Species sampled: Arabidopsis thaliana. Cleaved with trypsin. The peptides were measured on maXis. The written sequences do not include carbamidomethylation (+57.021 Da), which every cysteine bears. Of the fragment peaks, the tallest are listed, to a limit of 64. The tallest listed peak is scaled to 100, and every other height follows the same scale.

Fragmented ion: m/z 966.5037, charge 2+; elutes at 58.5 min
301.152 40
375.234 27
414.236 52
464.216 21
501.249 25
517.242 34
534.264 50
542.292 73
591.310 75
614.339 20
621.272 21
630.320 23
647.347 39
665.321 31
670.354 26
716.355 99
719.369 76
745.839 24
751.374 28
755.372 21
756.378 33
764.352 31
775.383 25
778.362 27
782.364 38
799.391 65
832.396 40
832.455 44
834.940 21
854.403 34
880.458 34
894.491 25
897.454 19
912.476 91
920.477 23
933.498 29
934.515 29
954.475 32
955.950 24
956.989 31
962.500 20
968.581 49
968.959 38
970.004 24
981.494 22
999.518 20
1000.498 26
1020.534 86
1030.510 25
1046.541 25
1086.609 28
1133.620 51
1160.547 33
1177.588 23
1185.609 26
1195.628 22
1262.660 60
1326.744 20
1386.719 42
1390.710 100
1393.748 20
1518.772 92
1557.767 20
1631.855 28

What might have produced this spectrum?
TAQIQQELSTLQSELSR (0.99)

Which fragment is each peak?
301.152 = b3 | 375.234 = y3 | 414.236 = b4 | 542.292 = b5 | 591.310 = y5 | 670.354 = b6 | 719.369 = y6 | 751.374 = y13-17^2 | 782.364 = b7-17 | 799.391 = b7 | 832.455 = y7 | 880.458 = y15^2 | 912.476 = b8 | 933.498 = y8 | 981.494 = b9-18 | 999.518 = b9 | 1020.534 = y9 | 1133.620 = y10 | 1195.628 = b11-18 | 1262.660 = y11 | 1390.710 = y12 | 1518.772 = y13 | 1557.767 = b14 | 1631.855 = y14

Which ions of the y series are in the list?
y3, y5, y6, y7, y8, y9, y10, y11, y12, y13, y14 and y15.

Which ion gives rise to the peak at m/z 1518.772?
The annotation at m/z 1518.772 is y13, which stands for the last 13 residues (QQELSTLQSELSR), charge 1+.